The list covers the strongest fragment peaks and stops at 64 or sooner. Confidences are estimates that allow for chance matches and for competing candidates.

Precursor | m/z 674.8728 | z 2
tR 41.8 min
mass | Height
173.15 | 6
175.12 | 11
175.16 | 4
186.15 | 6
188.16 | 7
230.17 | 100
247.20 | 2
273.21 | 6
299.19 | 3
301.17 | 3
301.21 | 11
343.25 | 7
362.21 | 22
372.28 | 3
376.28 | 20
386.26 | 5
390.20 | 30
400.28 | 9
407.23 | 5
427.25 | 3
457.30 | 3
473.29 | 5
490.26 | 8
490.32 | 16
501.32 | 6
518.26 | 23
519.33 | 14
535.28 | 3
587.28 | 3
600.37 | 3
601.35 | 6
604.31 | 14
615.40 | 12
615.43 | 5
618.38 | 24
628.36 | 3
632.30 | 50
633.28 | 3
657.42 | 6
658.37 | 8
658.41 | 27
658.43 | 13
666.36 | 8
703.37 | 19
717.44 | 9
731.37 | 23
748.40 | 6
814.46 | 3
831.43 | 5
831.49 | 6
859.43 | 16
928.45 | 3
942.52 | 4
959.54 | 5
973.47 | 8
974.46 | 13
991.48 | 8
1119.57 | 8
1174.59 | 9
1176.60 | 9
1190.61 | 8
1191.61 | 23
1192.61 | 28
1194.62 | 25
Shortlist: {"(tmt)-C(cam)QNVQNK(tmt)": "very high"}
Modifications: a TMT 6/10/11-plex tag on the N-terminus, carbamidomethylation on C1 and a TMT 6/10/11-plex tag on K7
Monoisotopic mass: 1347.7335 Da
Precursor mass error: -1.8 ppm
Explained intensity: 56%
Bond coverage: 6 of 6
Source protein: Factor VII-activating protease (HABP2, Q5E9Z2)
Taxon: Bos taurus
Stretches of unproven order: none
Peak identities: cleaved tag (230.17), a1 (362.21), y1 (376.28), b1 (390.20), y2-NH3 (473.29), a2 (490.26), y2 (490.32), b2 (518.26), y3-H2O (600.37), y3-NH3 (601.35), a3 (604.31), y3 (618.38), b3 (632.30), precursor-NH3++ (666.36), a4 (703.37), y4 (717.44), b4 (731.37), y5-NH3 (814.46), a5 (831.43), y5 (831.49), b5 (859.43), y6-NH3 (942.52), y6 (959.54), b6 (973.47)

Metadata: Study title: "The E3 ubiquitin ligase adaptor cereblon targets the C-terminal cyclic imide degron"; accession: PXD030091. The study covers Homo sapiens and Bos taurus. The sample: strain: MM.1S; material: cells. Peptides were generated by digestion with trypsin. The instrument was Orbitrap Fusion Lumos, and the fragmentation method was HCD.